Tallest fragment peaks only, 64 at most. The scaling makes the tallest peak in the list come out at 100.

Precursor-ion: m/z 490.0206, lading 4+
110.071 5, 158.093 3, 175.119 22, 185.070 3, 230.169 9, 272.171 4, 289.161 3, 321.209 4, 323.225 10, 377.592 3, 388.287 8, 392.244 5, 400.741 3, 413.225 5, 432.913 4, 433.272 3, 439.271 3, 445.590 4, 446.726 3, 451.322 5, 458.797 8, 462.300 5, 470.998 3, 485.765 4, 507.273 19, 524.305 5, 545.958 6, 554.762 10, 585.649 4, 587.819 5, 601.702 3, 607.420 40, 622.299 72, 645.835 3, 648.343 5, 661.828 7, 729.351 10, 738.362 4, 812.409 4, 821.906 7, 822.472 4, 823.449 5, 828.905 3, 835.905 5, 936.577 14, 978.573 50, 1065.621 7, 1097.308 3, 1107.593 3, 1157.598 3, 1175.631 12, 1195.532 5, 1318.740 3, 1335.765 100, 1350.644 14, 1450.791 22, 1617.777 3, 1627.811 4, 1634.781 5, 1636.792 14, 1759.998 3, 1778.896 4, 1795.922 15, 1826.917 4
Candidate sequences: {"[TMTpro]-SDDNRESLEK[TMTpro]R": "99%"}
Calculated mass: 1956.0522 Da | Explained intensity: 54% | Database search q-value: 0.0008 | Protein's organism: Mus musculus
What each peak is: 175.119 y1, 607.420 y2, 936.577 y5, 1065.621 y6, 1335.765 y8, 1450.791 y9, 392.244 b1, 507.273 b2, 622.299 b3, 446.726 b5(2+), 554.762 b7(2+), 1350.644 b9, 158.093 y1-17, 524.305 y6-18(2+), 1318.740 y8-17, 485.765 precursor-17(4+)

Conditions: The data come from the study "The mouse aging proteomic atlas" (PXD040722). The biological material was derived from Mus musculus. Experimental condition: strain: C57BL/6J; genotype: wild type; mixed in run: ages 6, 15, 24 and 30 months. Peptides were produced with trypsin as the protease. Run on Orbitrap Fusion Lumos.